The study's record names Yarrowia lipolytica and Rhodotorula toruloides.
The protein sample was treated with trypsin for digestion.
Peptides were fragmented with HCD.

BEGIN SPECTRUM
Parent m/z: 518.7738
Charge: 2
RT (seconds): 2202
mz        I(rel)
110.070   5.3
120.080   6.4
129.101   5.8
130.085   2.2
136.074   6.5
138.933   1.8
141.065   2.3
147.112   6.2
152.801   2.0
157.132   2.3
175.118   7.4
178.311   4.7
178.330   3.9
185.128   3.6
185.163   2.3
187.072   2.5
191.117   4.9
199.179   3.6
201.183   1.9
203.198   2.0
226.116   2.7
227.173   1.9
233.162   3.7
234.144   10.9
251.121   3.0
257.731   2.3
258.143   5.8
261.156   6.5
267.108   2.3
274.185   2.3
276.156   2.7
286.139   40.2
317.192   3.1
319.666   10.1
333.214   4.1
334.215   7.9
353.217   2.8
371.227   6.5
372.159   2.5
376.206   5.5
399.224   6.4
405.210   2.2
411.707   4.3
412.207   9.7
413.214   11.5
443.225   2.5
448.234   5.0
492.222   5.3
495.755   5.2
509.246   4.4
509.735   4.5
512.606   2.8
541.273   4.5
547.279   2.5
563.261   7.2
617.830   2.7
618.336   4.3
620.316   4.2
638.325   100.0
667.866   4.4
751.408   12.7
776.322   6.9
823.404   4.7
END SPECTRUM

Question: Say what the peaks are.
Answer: 147.112 = y1 | 276.156 = y2 | 413.214 = y3 | 541.273 = y4 | 638.325 = y5 | 319.666 = y5++ | 751.408 = y6 | 376.206 = y6++ | 286.139 = b3 | 399.224 = b4 | 129.101 = y1-H2O | 130.085 = y1-NH3 | 620.316 = y5-H2O | 258.143 = a3 | 371.227 = a4 | 199.179 = internal-LL-CO | 226.116 = internal-PQ | 227.173 = internal-LL | 267.108 = internal-HE | 492.222 = internal-PQHE | 110.070 = imm H

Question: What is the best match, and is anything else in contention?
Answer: GDLLPQHEK
Probability: 99%